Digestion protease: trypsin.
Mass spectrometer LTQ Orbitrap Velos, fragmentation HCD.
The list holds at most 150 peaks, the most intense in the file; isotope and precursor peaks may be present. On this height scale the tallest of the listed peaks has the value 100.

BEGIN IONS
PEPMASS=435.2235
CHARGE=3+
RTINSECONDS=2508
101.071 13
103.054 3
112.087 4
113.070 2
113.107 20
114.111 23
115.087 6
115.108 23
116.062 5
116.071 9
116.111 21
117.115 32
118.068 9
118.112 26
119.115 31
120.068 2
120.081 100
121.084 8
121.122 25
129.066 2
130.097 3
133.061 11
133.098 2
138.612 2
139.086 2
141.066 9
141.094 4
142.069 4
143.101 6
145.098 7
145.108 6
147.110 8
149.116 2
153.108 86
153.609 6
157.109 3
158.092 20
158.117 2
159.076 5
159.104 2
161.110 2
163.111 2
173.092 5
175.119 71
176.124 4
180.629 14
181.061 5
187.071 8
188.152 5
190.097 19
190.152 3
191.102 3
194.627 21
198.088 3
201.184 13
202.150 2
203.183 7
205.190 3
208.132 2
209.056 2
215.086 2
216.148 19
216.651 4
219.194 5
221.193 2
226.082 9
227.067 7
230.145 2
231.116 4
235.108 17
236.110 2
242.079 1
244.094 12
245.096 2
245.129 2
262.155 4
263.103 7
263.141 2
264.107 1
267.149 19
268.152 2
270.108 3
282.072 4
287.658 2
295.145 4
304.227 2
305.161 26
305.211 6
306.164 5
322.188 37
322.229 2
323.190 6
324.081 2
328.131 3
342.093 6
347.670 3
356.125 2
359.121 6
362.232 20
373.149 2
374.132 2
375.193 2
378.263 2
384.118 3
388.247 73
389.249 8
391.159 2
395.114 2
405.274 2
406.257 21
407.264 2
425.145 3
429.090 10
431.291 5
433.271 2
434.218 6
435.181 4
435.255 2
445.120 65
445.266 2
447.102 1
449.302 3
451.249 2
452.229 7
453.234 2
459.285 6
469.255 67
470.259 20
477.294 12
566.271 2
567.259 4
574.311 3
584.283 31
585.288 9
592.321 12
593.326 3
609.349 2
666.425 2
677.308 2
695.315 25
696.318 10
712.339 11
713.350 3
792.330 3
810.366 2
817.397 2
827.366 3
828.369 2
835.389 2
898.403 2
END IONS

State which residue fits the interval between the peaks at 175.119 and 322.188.
The observed gap, 147.069, agrees with the residue mass of phenylalanine (F), 147.068.

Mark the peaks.
imm. Q (101.07), imm. R-NH3 (112.09), tag reporter (113.11), tag reporter (114.11), tag reporter (115.11), tag reporter (116.11), tag reporter (117.12), tag reporter (118.11), tag reporter (119.12), tag reporter (121.12), y1-H2O (157.11), y1-NH3 (158.09), y1 (175.12), y1 isotope (176.12), y2-NH3 (305.16), intact tag (305.21), y2-NH3 isotope (306.16), y2 (322.19), y2 isotope (323.19), y5-H2O++ (347.67), DQD internal (359.12), a1 (378.26), QDF internal (391.16), b1 (406.26), b1 isotope (407.26), a2 (449.30), y3-H2O (451.25), y3-NH3 (452.23), y3-NH3 isotope (453.23), b2-H2O (459.29), y3 (469.26), y3 isotope (470.26), b2 (477.29), y4-H2O (566.27), y4-NH3 (567.26), b3-H2O (574.31), y4 (584.28), y4 isotope (585.29), b3 (592.32), b3 isotope (593.33), y5-NH3 (695.32), y5-NH3 isotope (696.32), y5 (712.34), y5 isotope (713.35), b5-H2O (817.40), y6 (827.37), y6 isotope (828.37), y7 (898.40)

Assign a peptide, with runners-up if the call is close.
* [+304.2054]-TADQDFFR (99%)

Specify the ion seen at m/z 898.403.
The peak at m/z 898.403 belongs to y7, i.e. the last 7 residues (ADQDFFR), charge 1+.